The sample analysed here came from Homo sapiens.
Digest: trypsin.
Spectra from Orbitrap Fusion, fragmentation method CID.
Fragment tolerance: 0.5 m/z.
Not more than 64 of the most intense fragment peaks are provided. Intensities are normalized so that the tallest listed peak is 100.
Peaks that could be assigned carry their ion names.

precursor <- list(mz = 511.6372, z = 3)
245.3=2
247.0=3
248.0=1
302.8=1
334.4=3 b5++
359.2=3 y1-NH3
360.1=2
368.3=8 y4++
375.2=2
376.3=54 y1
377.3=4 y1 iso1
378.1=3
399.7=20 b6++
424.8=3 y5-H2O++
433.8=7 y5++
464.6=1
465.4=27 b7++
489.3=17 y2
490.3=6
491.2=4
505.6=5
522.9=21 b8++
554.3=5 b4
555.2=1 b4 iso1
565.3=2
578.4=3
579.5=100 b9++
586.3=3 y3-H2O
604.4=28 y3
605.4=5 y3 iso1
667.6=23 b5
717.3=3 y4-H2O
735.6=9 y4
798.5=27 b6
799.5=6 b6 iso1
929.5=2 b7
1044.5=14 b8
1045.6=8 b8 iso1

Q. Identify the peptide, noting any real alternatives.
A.
  (+229.16)-PGGILMMDLK(+229.16) (prob. 0.99)

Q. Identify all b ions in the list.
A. b4, b5, b6, b7, b8 and b9.

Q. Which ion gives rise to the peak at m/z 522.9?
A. m/z 522.9 is labelled b8++, which refers to the first 8 residues (PGGILMMD), charge 2+.

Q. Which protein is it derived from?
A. Serum paraoxonase/arylesterase 2 (PON2, Q15165), residues 82 to 91.

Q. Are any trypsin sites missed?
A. It has none.